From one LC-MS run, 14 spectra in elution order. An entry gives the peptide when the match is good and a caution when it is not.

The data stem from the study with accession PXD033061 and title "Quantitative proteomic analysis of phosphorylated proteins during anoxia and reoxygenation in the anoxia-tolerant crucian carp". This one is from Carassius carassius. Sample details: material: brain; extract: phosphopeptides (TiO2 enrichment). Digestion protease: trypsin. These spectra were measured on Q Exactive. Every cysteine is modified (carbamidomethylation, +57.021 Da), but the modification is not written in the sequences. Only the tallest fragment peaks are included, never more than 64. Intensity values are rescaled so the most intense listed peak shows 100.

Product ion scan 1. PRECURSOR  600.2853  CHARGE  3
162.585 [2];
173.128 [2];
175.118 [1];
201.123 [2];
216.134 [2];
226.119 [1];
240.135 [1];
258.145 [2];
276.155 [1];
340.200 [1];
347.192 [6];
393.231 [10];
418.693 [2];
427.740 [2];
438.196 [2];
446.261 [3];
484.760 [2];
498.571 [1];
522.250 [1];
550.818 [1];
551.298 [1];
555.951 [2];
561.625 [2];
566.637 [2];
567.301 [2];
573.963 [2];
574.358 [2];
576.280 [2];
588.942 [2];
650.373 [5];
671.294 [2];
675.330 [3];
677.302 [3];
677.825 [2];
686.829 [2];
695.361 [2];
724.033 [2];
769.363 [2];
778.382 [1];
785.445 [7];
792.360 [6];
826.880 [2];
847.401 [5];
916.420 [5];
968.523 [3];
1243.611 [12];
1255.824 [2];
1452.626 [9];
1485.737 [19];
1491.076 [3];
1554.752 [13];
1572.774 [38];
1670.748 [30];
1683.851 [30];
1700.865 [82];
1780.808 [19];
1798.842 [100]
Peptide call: KSLEGSMNS[Phospho]PNKVAEK
Assignment confidence: high, 99%
Interpreted peaks:
m/z 216.134: b2
m/z 258.145: b5 2+
m/z 276.155: y2
m/z 340.200: PNK internal
m/z 347.192: y3
m/z 393.231: y7 2+
m/z 427.740: y8-H3PO4 2+
m/z 446.261: y4
m/z 484.760: y9-H3PO4 2+
m/z 574.358: y5
m/z 671.294: y12 2+
m/z 677.302: b12 2+
m/z 686.829: y13-H3PO4 2+
m/z 785.445: y7
m/z 792.360: y14 2+
m/z 826.880: b15 2+
m/z 847.401: b8
m/z 916.420: b9-H3PO4
m/z 968.523: y9-H3PO4
m/z 1243.611: y12-H3PO4
m/z 1452.626: y13-H2O
m/z 1485.737: y14-H3PO4
m/z 1554.752: b15-H3PO4
m/z 1572.774: y15-H3PO4
m/z 1670.748: y15
m/z 1798.842: prec

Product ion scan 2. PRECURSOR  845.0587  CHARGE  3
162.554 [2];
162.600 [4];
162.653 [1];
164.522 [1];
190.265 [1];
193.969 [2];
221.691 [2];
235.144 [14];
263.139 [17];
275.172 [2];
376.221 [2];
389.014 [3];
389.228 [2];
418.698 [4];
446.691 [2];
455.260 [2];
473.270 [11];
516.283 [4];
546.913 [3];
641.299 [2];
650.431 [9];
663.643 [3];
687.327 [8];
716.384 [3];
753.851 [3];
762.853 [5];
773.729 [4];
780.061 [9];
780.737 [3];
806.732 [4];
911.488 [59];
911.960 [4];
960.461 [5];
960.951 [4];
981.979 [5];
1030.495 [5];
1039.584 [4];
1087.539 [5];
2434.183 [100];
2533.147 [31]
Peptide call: VYIAS[Phospho]PHSS[Phospho]PAHSKPAAAQPTGAK
Assignment confidence: medium, 70%
Lower-ranked matches: VYIAS[Phospho]PHS[Phospho]SPAHSKPAAAQPTGAK (very low, 20%)
These differ only in where the modification sits.
Interpreted peaks (first sequence):
m/z 235.144: a2
m/z 263.139: b2
m/z 275.172: y3
m/z 376.221: b3
m/z 455.260: y5-H2O
m/z 473.270: y5
m/z 516.283: b5-H3PO4
m/z 716.384: y15 2+
m/z 762.853: b14-H3PO4 2+
m/z 911.488: y10
m/z 960.461: y19 2+
m/z 1030.495: b20-H3PO4 2+
m/z 1039.584: y11
m/z 2533.147: prec

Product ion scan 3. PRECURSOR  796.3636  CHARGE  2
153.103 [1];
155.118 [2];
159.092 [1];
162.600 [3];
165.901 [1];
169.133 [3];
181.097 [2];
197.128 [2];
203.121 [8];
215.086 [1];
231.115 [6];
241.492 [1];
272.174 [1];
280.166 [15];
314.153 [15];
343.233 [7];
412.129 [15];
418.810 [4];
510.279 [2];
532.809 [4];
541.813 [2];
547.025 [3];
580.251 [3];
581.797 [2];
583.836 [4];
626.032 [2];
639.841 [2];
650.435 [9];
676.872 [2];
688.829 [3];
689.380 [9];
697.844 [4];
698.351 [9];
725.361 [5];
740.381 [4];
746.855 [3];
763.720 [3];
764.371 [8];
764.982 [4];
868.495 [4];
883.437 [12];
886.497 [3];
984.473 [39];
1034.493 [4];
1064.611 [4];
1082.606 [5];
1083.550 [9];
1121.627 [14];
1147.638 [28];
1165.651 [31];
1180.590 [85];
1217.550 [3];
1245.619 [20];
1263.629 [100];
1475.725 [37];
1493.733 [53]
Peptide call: VMT[Phospho]PVTSGKTS[Phospho]PVK
Assignment confidence: medium, 75%
Lower-ranked matches: VMT[Phospho]PVTSGKT[Phospho]SPVK (very low, 25%)
These differ only in where the modification sits.
Interpreted peaks (first sequence):
m/z 169.133: PV-CO internal
m/z 197.128: PV internal
m/z 203.121: a2
m/z 231.115: b2
m/z 314.153: b3-H3PO4
m/z 343.233: y3
m/z 412.129: b3
m/z 541.813: y11-H3PO4 2+
m/z 581.797: y11-H2O 2+
m/z 697.844: y13-H3PO4 2+
m/z 698.351: b7-H3PO4
m/z 886.497: y9-H3PO4
m/z 984.473: y9
m/z 1082.606: y11-H3PO4
m/z 1083.550: y10
m/z 1180.590: y11
m/z 1263.629: y12-H3PO4

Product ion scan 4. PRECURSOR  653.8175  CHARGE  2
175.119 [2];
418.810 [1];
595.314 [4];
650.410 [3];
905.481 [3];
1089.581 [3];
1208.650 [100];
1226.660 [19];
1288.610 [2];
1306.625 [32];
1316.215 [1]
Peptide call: FRQS[Phospho]ISGIYR
Assignment confidence: medium, 75%
Lower-ranked matches: FRQSIS[Phospho]GIYR (very low, 15%)
These differ only in where the modification sits.
Interpreted peaks (first sequence):
m/z 175.119: y1
m/z 595.314: y5
m/z 905.481: y8-H3PO4
m/z 1306.625: prec

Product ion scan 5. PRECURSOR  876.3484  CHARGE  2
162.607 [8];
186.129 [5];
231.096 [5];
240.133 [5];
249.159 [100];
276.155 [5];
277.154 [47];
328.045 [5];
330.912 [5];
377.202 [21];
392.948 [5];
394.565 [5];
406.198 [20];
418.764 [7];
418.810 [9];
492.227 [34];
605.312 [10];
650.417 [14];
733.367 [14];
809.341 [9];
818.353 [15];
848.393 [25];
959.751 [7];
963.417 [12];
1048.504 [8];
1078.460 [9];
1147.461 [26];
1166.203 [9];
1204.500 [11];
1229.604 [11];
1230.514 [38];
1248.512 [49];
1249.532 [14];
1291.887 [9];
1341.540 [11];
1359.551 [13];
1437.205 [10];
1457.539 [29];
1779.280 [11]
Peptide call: YLETS[Phospho]DDDQIDTEK
Assignment confidence: high, 98%
Interpreted peaks:
m/z 231.096: ET internal
m/z 249.159: a2
m/z 276.155: y2
m/z 277.154: b2
m/z 377.202: y3
m/z 406.198: b3
m/z 492.227: y4
m/z 605.312: y5
m/z 733.367: y6
m/z 848.393: y7
m/z 963.417: y8
m/z 1078.460: y9
m/z 1147.461: y10-H3PO4
m/z 1248.512: y11-H3PO4
m/z 1457.539: y12-H2O

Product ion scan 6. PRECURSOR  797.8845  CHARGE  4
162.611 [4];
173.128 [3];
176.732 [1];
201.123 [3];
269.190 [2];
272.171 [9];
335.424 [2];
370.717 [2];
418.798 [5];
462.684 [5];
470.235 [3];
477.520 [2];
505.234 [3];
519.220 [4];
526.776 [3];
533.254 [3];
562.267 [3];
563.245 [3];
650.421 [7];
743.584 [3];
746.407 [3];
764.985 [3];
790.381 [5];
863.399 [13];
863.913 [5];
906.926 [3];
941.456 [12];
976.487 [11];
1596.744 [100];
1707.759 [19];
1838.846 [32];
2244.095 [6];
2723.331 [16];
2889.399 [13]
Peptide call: LSPS[Phospho]PPHAEQLLIEPENNMQHHHSLPR
Assignment confidence: fairly high, 85%
Lower-ranked matches: LS[Phospho]PSPPHAEQLLIEPENNMQHHHSLPR (very low, 5%)
These differ only in where the modification sits.
Interpreted peaks (first sequence):
m/z 173.128: a2
m/z 201.123: b2
m/z 272.171: y2
m/z 746.407: y6
m/z 863.399: y14 2+
m/z 976.487: y16 2+
m/z 1596.744: y13
m/z 1707.759: y14-H2O
m/z 1838.846: y15

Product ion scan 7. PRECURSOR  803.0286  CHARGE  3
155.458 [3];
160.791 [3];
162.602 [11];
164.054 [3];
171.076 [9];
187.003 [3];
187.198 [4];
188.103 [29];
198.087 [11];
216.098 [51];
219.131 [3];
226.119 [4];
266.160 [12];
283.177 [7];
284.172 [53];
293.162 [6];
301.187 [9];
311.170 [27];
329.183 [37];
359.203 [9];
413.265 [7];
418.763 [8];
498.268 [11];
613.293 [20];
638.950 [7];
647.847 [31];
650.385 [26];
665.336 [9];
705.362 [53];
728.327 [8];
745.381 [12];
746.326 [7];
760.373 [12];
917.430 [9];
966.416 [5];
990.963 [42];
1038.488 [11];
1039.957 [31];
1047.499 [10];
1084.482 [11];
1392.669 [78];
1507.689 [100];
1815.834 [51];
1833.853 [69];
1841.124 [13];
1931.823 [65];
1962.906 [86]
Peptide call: NTLFGTFHVAHSS[Phospho]SLDDVDHK
Assignment confidence: very low, 30%
Lower-ranked matches: NTLFGTFHVAHSSS[Phospho]LDDVDHK (very low, 30%); NTLFGTFHVAHS[Phospho]SSLDDVDHK (very low, 20%)
These differ only in where the modification sits.
Interpreted peaks (first sequence):
m/z 188.103: a2
m/z 198.087: b2-H2O
m/z 216.098: b2
m/z 266.160: y2-H2O
m/z 284.172: y2
m/z 301.187: a3
m/z 311.170: b3-H2O
m/z 329.183: b3
m/z 498.268: y4
m/z 613.293: y5
m/z 728.327: y6
m/z 917.430: y17-H3PO4 2+
m/z 966.416: y17 2+
m/z 990.963: y18-H3PO4 2+
m/z 1039.957: y18 2+
m/z 1047.499: y19-H3PO4 2+
m/z 1084.482: y10-H3PO4
m/z 1833.853: y17-H3PO4
m/z 1931.823: y17

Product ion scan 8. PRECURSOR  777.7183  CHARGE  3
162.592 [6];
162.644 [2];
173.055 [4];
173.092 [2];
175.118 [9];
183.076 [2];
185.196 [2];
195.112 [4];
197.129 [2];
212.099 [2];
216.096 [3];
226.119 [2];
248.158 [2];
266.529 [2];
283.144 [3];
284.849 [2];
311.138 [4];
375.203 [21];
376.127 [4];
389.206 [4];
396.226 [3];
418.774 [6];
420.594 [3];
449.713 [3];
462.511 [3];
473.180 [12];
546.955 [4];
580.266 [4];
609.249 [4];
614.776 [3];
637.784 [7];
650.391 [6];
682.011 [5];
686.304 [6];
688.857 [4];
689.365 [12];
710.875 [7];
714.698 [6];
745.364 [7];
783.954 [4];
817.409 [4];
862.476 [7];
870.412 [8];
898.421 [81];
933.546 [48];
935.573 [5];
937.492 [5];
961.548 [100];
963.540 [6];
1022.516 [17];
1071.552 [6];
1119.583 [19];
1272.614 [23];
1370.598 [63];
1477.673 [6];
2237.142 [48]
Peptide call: RPPEITPAVPPPT[Phospho]PPAEDVDR
Assignment confidence: fairly high, 90%
Interpreted peaks:
m/z 175.118: y1
m/z 195.112: y3 2+
m/z 197.129: VP internal
m/z 376.127: PPT[Phospho] internal
m/z 396.226: b7 2+
m/z 449.713: y8 2+
m/z 473.180: PPPT[Phospho] internal
m/z 686.304: y6-H2O
m/z 862.476: b8
m/z 898.421: y8
m/z 933.546: a9
m/z 961.548: b9
m/z 1272.614: y12-H3PO4
m/z 1370.598: y12

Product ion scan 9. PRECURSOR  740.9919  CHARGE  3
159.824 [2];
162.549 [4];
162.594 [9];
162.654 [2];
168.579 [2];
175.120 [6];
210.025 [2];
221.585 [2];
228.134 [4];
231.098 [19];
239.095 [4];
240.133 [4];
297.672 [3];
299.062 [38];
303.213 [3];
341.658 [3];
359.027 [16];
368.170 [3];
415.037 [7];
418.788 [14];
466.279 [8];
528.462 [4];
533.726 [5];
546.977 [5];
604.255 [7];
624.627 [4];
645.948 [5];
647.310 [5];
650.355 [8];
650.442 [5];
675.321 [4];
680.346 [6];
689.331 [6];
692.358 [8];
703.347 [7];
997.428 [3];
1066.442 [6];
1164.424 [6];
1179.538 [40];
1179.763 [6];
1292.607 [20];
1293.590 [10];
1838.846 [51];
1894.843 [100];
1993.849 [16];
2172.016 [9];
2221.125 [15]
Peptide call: GGLGGSSSDILLS[Phospho]GDDEDYKR
Assignment confidence: high, 99%
Interpreted peaks:
m/z 175.120: y1
m/z 228.134: b3
m/z 303.213: y2
m/z 466.279: y3
m/z 533.726: y9-H3PO4 2+
m/z 703.347: y12-H3PO4 2+
m/z 997.428: y8
m/z 1066.442: y9-H3PO4
m/z 1164.424: y9
m/z 1179.538: y10-H3PO4
m/z 1292.607: y11-H3PO4
m/z 1838.846: y17-H3PO4
m/z 1993.849: y18

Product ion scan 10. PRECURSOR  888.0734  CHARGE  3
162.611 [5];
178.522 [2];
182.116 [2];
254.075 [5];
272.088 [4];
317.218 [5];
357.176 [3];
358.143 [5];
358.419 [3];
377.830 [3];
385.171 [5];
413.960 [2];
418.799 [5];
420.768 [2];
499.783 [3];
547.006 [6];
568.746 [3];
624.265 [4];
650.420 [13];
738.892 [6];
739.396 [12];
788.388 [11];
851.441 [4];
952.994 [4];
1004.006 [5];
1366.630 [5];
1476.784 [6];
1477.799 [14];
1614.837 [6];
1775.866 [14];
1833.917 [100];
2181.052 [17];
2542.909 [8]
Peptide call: DSS[Phospho]ISSTAPMEPQTTVVHNPADGIK
Assignment confidence: very low, 30%
Lower-ranked matches: DS[Phospho]SISSTAPMEPQTTVVHNPADGIK (very low, 25%); DSSISS[Phospho]TAPMEPQTTVVHNPADGIK (very low, 15%); DSSIS[Phospho]STAPMEPQTTVVHNPADGIK (very low, 15%)
These differ only in where the modification sits.
Interpreted peaks (first sequence):
m/z 272.088: b3-H3PO4
m/z 317.218: y3
m/z 357.176: STAP internal
m/z 358.143: PME internal
m/z 385.171: b4-H3PO4
m/z 738.892: y14 2+
m/z 851.441: y8
m/z 952.994: y18 2+
m/z 1476.784: y14
m/z 1833.917: y17

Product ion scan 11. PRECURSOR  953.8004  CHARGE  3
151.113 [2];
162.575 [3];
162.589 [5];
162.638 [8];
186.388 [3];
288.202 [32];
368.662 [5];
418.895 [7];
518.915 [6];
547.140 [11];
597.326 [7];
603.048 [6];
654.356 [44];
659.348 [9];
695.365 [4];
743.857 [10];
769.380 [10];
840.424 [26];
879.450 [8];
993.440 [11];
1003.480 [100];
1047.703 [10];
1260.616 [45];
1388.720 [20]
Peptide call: KAPTPTQVS[Phospho]PQEAAIGSIYADGPPDIR
Assignment confidence: low, 55%
Lower-ranked matches: KAPT[Phospho]PTQVSPQEAAIGSIYADGPPDIR (very low, 30%); KAPTPT[Phospho]QVSPQEAAIGSIYADGPPDIR (very low, 5%)
These differ only in where the modification sits.
Interpreted peaks (first sequence):
m/z 288.202: y2
m/z 654.356: y6
m/z 659.348: b13-H3PO4 2+
m/z 743.857: b14 2+
m/z 769.380: y7
m/z 840.424: y8
m/z 1003.480: y9
m/z 1260.616: y12
m/z 1388.720: b14-H3PO4

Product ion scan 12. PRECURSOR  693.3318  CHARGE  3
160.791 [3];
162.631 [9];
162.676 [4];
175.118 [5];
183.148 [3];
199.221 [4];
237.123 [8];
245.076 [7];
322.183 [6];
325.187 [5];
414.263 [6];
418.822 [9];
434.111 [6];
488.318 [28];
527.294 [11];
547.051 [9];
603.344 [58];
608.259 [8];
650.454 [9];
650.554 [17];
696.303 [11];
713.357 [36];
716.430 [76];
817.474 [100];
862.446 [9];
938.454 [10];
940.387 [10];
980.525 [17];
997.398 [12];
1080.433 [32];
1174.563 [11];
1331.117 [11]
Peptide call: RTSS[Phospho]IADEGTYTLDSIIR
Assignment confidence: low, 40%
Lower-ranked matches: RTS[Phospho]SIADEGTYTLDSIIR (low, 40%); RT[Phospho]SSIADEGTYTLDSIIR (very low, 20%)
These differ only in where the modification sits.
Interpreted peaks (first sequence):
m/z 175.118: y1
m/z 245.076: DE internal
m/z 488.318: y4
m/z 527.294: b5-H3PO4
m/z 603.344: y5
m/z 696.303: b6
m/z 713.357: b7-H3PO4
m/z 716.430: y6
m/z 817.474: y7
m/z 940.387: b8
m/z 980.525: y8
m/z 997.398: b9
m/z 1080.433: b10-H2O

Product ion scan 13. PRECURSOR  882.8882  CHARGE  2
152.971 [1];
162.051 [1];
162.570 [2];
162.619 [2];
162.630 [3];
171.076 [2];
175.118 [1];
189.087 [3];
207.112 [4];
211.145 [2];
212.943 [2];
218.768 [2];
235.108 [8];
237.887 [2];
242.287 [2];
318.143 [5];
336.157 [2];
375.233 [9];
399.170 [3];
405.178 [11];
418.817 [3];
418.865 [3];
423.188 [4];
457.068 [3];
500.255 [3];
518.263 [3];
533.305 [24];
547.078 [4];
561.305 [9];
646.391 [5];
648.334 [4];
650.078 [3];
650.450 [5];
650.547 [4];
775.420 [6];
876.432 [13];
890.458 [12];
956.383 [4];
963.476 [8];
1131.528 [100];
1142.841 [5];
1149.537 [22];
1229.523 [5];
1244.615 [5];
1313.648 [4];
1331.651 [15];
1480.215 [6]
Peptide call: TSFSIGS[Phospho]DDEIGTLSR
Assignment confidence: high, 99%
Interpreted peaks:
m/z 171.076: b2-H2O
m/z 175.118: y1
m/z 189.087: b2
m/z 207.112: SF-CO internal
m/z 235.108: SF internal
m/z 318.143: b3-H2O
m/z 336.157: b3
m/z 375.233: y3
m/z 405.178: b4-H2O
m/z 423.188: b4
m/z 518.263: b5-H2O
m/z 533.305: y5
m/z 646.391: y6
m/z 890.458: y8
m/z 1131.528: y11-H3PO4
m/z 1229.523: y11
m/z 1244.615: y12-H3PO4
m/z 1331.651: y13-H3PO4

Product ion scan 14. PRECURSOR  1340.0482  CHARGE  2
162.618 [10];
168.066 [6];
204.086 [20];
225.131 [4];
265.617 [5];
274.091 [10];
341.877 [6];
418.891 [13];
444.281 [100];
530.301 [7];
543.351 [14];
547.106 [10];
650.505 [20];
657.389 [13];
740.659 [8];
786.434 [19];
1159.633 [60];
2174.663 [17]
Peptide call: QGSIDSDMEDS[Phospho]DCPYIENVPSIK
Assignment confidence: very low, 20%
Lower-ranked matches: QGSIDS[Phospho]DMEDSDCPYIENVPSIK (very low, 20%); QGS[Phospho]IDSDMEDSDCPYIENVPSIK (very low, 15%)
These differ only in where the modification sits.
Interpreted peaks (first sequence):
m/z 444.281: y4
m/z 543.351: y5
m/z 657.389: y6
m/z 786.434: y7
m/z 1159.633: y10